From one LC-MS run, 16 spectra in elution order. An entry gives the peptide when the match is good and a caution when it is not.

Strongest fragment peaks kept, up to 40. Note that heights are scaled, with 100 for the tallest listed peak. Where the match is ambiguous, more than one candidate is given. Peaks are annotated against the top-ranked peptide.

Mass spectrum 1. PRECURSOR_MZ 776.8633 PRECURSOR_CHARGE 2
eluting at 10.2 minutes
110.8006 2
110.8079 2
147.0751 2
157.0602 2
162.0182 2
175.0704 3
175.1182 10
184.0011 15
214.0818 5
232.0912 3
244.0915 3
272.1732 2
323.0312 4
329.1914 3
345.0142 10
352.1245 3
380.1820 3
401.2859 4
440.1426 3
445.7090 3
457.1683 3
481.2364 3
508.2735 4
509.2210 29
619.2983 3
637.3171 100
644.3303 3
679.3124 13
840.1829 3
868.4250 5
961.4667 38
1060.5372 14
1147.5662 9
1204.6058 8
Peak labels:
ion	m/z
a2	147.0751
b2-H2O	157.0602
b2	175.0704
y1	175.1182
int. SSG-H2O	214.0818
int. SSG	232.0912
b3-H2O	244.0915
y2	272.1732
y3	329.1914
y9++	481.2364
y9	961.4667
y10	1060.5372
y11	1147.5662
First choice: SSSSGSVGESSSK[Carbamidomethyl]GPR
Confidence in the match: 70%

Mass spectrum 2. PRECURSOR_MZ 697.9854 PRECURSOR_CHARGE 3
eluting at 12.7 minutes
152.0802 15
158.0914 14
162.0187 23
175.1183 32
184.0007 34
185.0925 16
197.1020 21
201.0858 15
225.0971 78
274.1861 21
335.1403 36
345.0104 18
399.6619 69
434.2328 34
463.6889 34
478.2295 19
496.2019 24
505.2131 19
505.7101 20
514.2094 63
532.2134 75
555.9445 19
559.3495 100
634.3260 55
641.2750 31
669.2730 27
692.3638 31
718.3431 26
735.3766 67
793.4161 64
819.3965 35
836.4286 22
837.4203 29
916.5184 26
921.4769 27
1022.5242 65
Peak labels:
ion	m/z
y1-NH3	158.0914
y1	175.1183
a2	197.1020
b2	225.0971
b6++	335.1403
b7++	399.6619
y4	434.2328
b8++	463.6889
b9-H2O++	505.2131
b9-H2O++ isotope	505.7101
b9++	514.2094
b5	532.2134
a6	641.2750
b6	669.2730
First choice: HSYSGHEQTTQ[Deamidated]TGSRTTGR
Confidence in the match: 65%
Alternatives: HSYSGHEQ[Deamidated]TTQTGSRTTGR (confidence 5%)

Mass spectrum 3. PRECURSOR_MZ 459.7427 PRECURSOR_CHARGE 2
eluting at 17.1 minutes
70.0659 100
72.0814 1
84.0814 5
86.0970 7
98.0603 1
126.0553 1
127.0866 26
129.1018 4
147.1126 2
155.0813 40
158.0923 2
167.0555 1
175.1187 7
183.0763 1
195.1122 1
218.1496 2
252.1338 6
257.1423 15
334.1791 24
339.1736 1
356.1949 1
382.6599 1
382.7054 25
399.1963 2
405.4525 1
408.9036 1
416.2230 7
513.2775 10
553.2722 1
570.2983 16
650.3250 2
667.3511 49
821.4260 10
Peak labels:
ion	m/z
Imm-P	70.0659
a2	127.0866
b2	155.0813
y1-NH3	158.0923
y1	175.1187
int. PP	195.1122
b3	252.1338
y5++	257.1423
y7++	334.1791
y8++	382.7054
y4-NH3	399.1963
y4	416.2230
y5	513.2775
y6-NH3	553.2722
y6	570.2983
y7-NH3	650.3250
y7	667.3511
y9	821.4260
First choice: PGPPGPSGPR
Confidence in the match: 90%
Residues the ladder does not order: S7-P9

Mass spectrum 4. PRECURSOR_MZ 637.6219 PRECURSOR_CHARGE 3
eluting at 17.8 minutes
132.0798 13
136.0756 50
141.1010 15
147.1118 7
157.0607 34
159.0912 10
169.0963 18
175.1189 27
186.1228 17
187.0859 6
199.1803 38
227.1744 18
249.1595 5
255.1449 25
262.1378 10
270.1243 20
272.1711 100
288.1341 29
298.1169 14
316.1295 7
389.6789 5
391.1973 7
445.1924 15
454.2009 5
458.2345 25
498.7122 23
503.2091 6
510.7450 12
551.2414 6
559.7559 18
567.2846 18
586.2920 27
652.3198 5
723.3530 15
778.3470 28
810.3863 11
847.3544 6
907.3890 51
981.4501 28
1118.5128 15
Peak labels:
ion	m/z
Imm-Y	136.0756
Imm-W	159.0912
y1	175.1189
y2-NH3	255.1449
y2	272.1711
a2	288.1341
b2-H2O	298.1169
b2	316.1295
y8-NH3++	454.2009
y4	458.2345
b8++	551.2414
y10++	559.7559
y5	586.2920
y11++	652.3198
y6	723.3530
y7	810.3863
y9	981.4501
y10	1118.5128
First choice: EWYEK[Carbamidomethyl]HGNSHQGEPR
Confidence in the match: 75%

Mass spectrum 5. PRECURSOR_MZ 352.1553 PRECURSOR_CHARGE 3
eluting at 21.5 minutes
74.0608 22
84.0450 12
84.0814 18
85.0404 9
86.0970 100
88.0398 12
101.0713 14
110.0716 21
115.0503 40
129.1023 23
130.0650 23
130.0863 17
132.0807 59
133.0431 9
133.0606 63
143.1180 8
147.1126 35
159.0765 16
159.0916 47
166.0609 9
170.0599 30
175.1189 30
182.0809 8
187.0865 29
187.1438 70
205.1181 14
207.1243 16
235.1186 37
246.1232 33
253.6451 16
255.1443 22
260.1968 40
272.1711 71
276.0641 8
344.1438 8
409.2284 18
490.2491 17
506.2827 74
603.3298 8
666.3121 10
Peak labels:
ion	m/z
Imm-D	88.0398
Imm-H	110.0716
Imm-C(cam)	133.0431
Imm-W	159.0916
y1	175.1189
y3++	205.1181
a2	246.1232
y4++	253.6451
y2-NH3	255.1443
y2	272.1711
y3	409.2284
y4	506.2827
y5	666.3121
First choice: SWDC[Carbamidomethyl]PHPR
Confidence in the match: 98%
Source protein: CCN family member 5 (CCN5, O76076) | Specificity: one end was not made by the enzyme | Residues the ladder does not order: S1-D3

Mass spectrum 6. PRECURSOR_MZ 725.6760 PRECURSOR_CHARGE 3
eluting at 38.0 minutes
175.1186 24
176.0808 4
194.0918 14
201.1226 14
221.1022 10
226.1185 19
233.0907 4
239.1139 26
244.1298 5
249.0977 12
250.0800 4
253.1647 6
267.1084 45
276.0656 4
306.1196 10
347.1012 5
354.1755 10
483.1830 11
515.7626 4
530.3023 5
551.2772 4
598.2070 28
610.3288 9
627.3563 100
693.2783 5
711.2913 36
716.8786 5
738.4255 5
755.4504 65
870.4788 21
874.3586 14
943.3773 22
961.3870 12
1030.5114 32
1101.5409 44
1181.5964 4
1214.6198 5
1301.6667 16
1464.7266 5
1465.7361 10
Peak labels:
ion	m/z
y1	175.1186
int. SI	201.1226
int. PQ	226.1185
b4-H2O++	233.0907
a2	239.1139
int. DK	244.1298
b2-H2O	249.0977
b2	267.1084
int. C[Carbamidomethyl]D	276.0656
int. AC[Carbamidomethyl]D	347.1012
int. PQQ	354.1755
b4	483.1830
y8++	515.7626
y4	530.3023
y9++	551.2772
b5	598.2070
y5-NH3	610.3288
y5	627.3563
b6-H2O	693.2783
b6	711.2913
y6-NH3	738.4255
y6	755.4504
y7	870.4788
b7	874.3586
b8-H2O	943.3773
b8	961.3870
y8	1030.5114
y9	1101.5409
y10	1214.6198
y11	1301.6667
y12	1464.7266
First choice: HESEN[Deamidated]LYSIAC[Carbamidomethyl]DKPQQVR
Confidence in the match: 98%
Source protein: Collagen alpha-2(VI) chain (COL6A2, P12110) | Residues the ladder does not order: H1-E2, S3-E4, Q15-V17

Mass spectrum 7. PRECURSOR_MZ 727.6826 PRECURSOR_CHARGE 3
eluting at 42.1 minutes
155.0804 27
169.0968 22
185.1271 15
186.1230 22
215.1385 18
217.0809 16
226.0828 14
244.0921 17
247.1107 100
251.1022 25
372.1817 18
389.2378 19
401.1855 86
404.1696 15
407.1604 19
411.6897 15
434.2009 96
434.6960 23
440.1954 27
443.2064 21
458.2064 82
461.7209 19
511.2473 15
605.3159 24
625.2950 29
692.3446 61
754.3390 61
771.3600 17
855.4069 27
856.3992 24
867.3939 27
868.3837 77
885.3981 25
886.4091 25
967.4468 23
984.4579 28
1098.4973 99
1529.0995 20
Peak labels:
ion	m/z
int. SE	217.0809
int. NE-H2O	226.0828
int. NE	244.0921
int. YS	251.1022
y3	389.2378
b7-H2O++	434.2009
b7-NH3++	434.6960
b7++	443.2064
b4-NH3	511.2473
y5	605.3159
b5-NH3	625.2950
y6	692.3446
b6-NH3	754.3390
b6	771.3600
y7	855.4069
b7-H2O	867.3939
b7-NH3	868.3837
b7	885.3981
b7 isotope	886.4091
b8-NH3	967.4468
b8	984.4579
y9	1098.4973
First choice: QVK[Carbamidomethyl]DNENVVNEYSSELEK
Confidence in the match: 35%

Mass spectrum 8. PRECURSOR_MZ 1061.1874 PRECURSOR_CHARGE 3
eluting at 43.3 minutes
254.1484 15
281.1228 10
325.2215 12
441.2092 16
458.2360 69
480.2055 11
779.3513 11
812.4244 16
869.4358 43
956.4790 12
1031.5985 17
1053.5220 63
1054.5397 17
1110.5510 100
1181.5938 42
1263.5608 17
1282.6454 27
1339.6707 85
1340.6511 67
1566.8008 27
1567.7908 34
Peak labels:
ion	m/z
int. PGV	254.1484
b4-H2O	281.1228
y4-NH3	441.2092
y4	458.2360
int. PP[Oxidation]GPD	480.2055
y8	812.4244
y9	869.4358
y10	956.4790
y11	1053.5220
y12	1110.5510
y13	1181.5938
b14	1263.5608
y14	1282.6454
y15	1339.6707
y18	1566.8008
y18 isotope	1567.7908
First choice: GPSGPP[Oxidation]GPDGNKGEPGVVGAVGTAGPSGPSGLPGER
Confidence in the match: 35%

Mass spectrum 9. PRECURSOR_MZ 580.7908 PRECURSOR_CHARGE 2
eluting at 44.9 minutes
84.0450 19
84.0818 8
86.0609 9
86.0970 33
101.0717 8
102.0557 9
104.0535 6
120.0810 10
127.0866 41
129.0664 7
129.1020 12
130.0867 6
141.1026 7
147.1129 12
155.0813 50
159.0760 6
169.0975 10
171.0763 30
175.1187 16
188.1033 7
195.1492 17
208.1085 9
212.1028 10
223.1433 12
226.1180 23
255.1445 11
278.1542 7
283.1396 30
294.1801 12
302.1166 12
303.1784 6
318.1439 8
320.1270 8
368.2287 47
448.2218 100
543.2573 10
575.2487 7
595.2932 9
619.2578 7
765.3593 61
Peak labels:
ion	m/z
Imm-K-NH3	84.0818
Imm-L/I	86.0970
int. AG-CO	101.0717
Imm-M	104.0535
Imm-F	120.0810
a2	127.0866
int. AG	129.0664
y1-H2O	129.1020
y1-NH3	130.0867
int. PA-CO	141.1026
y1	147.1129
b2	155.0813
int. PA	169.0975
int. P[Oxidation]G	171.0763
b3-H2O	208.1085
b3	226.1180
a4	255.1445
y2	278.1542
b4	283.1396
int. P[Oxidation]GM	302.1166
y3-NH3	318.1439
y4	448.2218
y5	595.2932
int. P[Oxidation]GFP[Oxidation]GM	619.2578
y7	765.3593
First choice: GPAGIP[Oxidation]GFP[Oxidation]GMK
Confidence in the match: 70%

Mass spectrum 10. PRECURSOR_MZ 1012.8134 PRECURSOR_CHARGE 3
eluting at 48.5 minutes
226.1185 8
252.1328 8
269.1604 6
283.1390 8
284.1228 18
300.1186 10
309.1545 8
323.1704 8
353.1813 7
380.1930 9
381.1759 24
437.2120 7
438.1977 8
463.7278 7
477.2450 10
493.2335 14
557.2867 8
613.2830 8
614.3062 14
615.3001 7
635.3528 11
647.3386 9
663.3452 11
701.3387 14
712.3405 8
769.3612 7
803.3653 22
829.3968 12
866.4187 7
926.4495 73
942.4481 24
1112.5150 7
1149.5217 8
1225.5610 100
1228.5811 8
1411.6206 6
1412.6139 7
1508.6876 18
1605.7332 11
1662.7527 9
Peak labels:
ion	m/z
int. PQ	226.1185
int. GPP	252.1328
int. GPQ	283.1390
int. PGE	284.1228
int. GEP[Oxidation]	300.1186
int. GPPG	309.1545
b4-H2O	323.1704
int. PGPQ	380.1930
int. PPGE	381.1759
int. PGPQG	437.2120
y10++	463.7278
int. PPGAPG	477.2450
y5	557.2867
y13++	613.2830
y6	614.3062
a8	635.3528
b8	663.3452
y7	701.3387
y17++	803.3653
y9	829.3968
y10	926.4495
y12	1112.5150
y13	1225.5610
y15	1411.6206
y15 isotope	1412.6139
y16	1508.6876
y17	1605.7332
y18	1662.7527
First choice: GLP[Oxidation]GPPGAPGPQGFQGPPGEP[Oxidation]GEPGASGPMGPR
Confidence in the match: 30%
Alternatives: GLPGPP[Oxidation]GAPGPQGFQGPPGEP[Oxidation]GEPGASGPMGPR (confidence 5%)

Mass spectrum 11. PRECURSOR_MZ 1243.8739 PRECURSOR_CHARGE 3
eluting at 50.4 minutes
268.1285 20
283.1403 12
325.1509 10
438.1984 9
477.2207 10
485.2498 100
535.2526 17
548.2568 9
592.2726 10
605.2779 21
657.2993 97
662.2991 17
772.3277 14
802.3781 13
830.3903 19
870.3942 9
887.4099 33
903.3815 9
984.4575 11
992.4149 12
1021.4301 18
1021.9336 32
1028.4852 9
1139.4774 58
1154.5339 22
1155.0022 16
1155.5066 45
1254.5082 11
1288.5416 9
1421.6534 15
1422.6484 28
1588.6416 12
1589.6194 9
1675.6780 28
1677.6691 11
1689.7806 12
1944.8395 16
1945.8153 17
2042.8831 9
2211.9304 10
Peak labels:
ion	m/z
int. GPP[Oxidation]	268.1285
b3	283.1403
int. GPP[Oxidation]G	325.1509
int. P[Oxidation]GPP[Oxidation]G	438.1984
b5	477.2207
y3	485.2498
int. PP[Oxidation]GPP[Oxidation]G	535.2526
int. PQGHQ	548.2568
b6	605.2779
y5	657.2993
b7	662.2991
y6	772.3277
b9	830.3903
b10-NH3	870.3942
b10	887.4099
b11	984.4575
y8	992.4149
y19++	1021.4301
y19++ isotope	1021.9336
y9	1139.4774
b13	1154.5339
y22++	1155.0022
y10	1254.5082
y25++	1288.5416
b16	1421.6534
y14	1588.6416
y15	1675.6780
y21	2211.9304
First choice: GPQGHQGPAGPP[Oxidation]GPP[Oxidation]GPP[Oxidation]GPP[Oxidation]GVSGGGYDFGYDGDFYR
Confidence in the match: 70%

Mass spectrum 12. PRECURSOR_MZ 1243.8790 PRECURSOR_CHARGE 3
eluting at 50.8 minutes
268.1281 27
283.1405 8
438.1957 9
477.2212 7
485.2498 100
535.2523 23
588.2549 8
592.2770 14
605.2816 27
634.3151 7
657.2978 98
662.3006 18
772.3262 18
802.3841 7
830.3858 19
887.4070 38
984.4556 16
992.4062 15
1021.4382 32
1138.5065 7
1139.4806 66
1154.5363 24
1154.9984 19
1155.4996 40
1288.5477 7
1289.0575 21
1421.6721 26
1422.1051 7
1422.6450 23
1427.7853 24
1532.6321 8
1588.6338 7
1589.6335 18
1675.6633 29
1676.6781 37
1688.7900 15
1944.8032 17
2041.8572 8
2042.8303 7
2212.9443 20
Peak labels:
ion	m/z
int. GPP[Oxidation]	268.1281
b3	283.1405
int. P[Oxidation]GPP[Oxidation]G	438.1957
b5	477.2212
y3	485.2498
int. PP[Oxidation]GPP[Oxidation]G	535.2523
b6-NH3	588.2549
b6	605.2816
y5	657.2978
b7	662.3006
y6	772.3262
b9	830.3858
b10	887.4070
b11	984.4556
y8	992.4062
y19++	1021.4382
y9	1139.4806
b13	1154.5363
y22++	1154.9984
y22++ isotope	1155.4996
y25++	1288.5477
y25++ isotope	1289.0575
b16	1421.6721
y28++	1422.1051
y14	1588.6338
y15	1675.6633
y15 isotope	1676.6781
b19	1688.7900
y18	1944.8032
y19	2041.8572
First choice: GPQGHQGPAGPP[Oxidation]GPP[Oxidation]GP[Oxidation]PGPP[Oxidation]GVSGGGYDFGYDGDFYR
Confidence in the match: 20%
Alternatives: GPQGHQGPAGPP[Oxidation]GP[Oxidation]PGPP[Oxidation]GPP[Oxidation]GVSGGGYDFGYDGDFYR (confidence 20%)

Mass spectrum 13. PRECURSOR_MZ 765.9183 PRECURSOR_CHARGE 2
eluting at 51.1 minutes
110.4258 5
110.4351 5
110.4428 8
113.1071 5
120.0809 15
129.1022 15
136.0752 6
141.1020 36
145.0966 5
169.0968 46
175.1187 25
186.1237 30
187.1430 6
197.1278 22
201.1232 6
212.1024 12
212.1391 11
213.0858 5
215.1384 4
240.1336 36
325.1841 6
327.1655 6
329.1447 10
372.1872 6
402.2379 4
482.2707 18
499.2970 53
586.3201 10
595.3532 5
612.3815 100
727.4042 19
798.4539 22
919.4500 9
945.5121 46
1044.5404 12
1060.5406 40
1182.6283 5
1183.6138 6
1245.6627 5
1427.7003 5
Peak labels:
ion	m/z
Imm-F	120.0809
y1	175.1187
a2	187.1430
b2-H2O	197.1278
int. PN	212.1024
b2	215.1384
int. IPN	325.1841
int. AK[Carbamidomethyl]D	372.1872
y4-NH3	482.2707
y4	499.2970
b5	586.3201
y5-NH3	595.3532
y5	612.3815
y6	727.4042
b8	919.4500
y8	945.5121
y9	1060.5406
y10	1245.6627
First choice: LTAK[Carbamidomethyl]DFADIPNLR
Confidence in the match: 75%

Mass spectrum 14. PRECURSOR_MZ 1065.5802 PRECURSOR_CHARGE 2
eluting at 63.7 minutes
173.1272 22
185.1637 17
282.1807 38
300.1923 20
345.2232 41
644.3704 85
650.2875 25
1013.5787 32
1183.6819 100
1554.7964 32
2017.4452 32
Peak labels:
ion	m/z
a2	185.1637
b3-H2O	282.1807
b3	300.1923
y3	345.2232
y6	644.3704
y9	1013.5787
y11	1183.6819
y14	1554.7964
First choice: LVSIYNEQGIQQIGLELGR
Confidence in the match: 90%
Source protein: Collagen alpha-1(V) chain (COL5A1, P20908) | Specificity: one end was not made by the enzyme | Residues the ladder does not order: L1-S3, I4-Y5, N6-Q8, G9-I10, Q11-I13, G14-E16, L17-R19

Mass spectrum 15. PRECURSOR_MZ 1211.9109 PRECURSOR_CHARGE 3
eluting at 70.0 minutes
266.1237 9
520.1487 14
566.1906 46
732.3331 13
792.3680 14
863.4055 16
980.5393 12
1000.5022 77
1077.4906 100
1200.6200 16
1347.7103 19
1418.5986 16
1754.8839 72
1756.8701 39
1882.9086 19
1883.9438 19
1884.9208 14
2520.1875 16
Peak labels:
ion	m/z
int. HGA	266.1237
b5	566.1906
b7	792.3680
b8	863.4055
y9	1000.5022
b10	1077.4906
y11	1200.6200
y12	1347.7103
b13	1418.5986
y15	1754.8839
y17	1882.9086
First choice: M[Oxidation]GYTD[Dehydrated]ILAVDPDEPVHGAPFYFSLPNTSPEISR
Confidence in the match: 30%
Alternatives: M[Oxidation]GYT[Dehydrated]DILAVDPDEPVHGAPFYFSLPNTSPEISR (confidence 5%)

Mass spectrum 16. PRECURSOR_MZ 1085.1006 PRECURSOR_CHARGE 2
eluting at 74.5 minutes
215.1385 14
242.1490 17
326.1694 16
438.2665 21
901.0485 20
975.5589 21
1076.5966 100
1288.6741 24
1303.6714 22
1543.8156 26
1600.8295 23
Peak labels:
ion	m/z
int. LT	215.1385
b2	242.1490
b3-NH3	326.1694
b4-H2O	438.2665
y9	975.5589
y10	1076.5966
y12	1288.6741
y15	1543.8156
y16	1600.8295
First choice: QLTLLGGPTPN[Deamidated]TGAALEFVLR
Confidence in the match: 90%
Source protein: Collagen alpha-3(VI) chain (COL6A3, P12111) | Residues the ladder does not order: Q1-L2, T3-L5, G7-T9, P10-N11, G13-R21

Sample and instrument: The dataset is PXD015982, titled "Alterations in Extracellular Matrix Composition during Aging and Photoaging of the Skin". Sample from Homo sapiens. Cryo-milled skin was extracted step-wise into a cellular fraction (NaCl/CHAPS), a soluble ECM fraction (chaotrope) and an insoluble ECM fraction (CNBr digest). Each fraction was digested by FASP with trypsin and analysed by nanoLC C18 120-min gradient on an LTQ Orbitrap Velos with top-20 CID. Recorded for this sample: material: skin, inner arm (sun-protected). For digestion, trypsin was used. MS used: LTQ Orbitrap Velos.